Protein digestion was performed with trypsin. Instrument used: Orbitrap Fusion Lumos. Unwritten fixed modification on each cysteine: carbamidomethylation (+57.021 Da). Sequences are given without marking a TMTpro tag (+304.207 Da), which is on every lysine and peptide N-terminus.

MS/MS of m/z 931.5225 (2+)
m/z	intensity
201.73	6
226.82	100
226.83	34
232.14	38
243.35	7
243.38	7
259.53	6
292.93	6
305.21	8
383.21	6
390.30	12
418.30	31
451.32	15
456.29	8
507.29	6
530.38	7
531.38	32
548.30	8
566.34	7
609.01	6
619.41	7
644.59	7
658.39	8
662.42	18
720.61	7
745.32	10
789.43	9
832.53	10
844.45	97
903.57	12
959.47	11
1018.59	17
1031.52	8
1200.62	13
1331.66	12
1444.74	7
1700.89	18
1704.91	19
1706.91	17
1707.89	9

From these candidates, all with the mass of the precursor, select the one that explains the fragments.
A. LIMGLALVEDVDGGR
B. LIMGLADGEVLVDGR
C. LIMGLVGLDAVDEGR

The answer is B.

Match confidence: 0.99
Identified fragments:
y2: 232.14
y6: 658.39
y8: 844.45
y9: 959.47
y12: 1200.62
y13: 1331.66
y14: 1444.74
b1: 418.30
b2: 531.38
b3: 662.42
b5: 832.53
b6: 903.57
b7: 1018.59
a1: 390.30
tag ion: 305.21